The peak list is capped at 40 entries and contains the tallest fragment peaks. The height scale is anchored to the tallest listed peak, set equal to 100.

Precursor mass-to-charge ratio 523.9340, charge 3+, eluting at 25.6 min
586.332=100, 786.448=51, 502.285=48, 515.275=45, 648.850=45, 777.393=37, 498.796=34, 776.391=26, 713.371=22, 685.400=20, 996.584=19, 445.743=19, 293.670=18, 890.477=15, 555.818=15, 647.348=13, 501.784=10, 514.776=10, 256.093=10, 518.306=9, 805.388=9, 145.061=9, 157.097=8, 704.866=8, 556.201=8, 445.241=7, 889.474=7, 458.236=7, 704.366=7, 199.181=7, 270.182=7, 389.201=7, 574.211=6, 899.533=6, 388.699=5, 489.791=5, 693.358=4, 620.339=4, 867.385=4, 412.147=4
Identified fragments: y5 (586.33) | y7 (786.45) | y12 2+ (648.85) | y9 2+ (498.80) | y13 2+ (713.37) | y6 (685.40) | y9 (996.58) | y5 2+ (293.67) | y10 2+ (555.82) | b3-H2O (256.09) | b2 (145.06) | y13-H2O 2+ isotope (704.87) | b6-H2O (556.20) | y13-H2O 2+ (704.37) | b6 (574.21) | y8 (899.53) | y9-H2O 2+ (489.79) | y11 2+ (620.34) | b9-H2O (867.39)
Top candidate: GSEGENPLTVPGREK, probability 0.99
Precursor mass error: +0.5 ppm; Bonds covered: 9 of 14; Protein match: Rab11 family-interacting protein 1 (RAB11FIP1, Q6WKZ4); Protein positions: 449-463; Taxon: Homo sapiens; Residues the ladder does not order: G1-S2, P11-K15

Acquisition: The study's record names Homo sapiens and Mus musculus. The sample: genotype: JMJD5 wild type. The peptides come from proteins digested with trypsin. Run on Orbitrap Fusion Lumos, fragmented with HCD.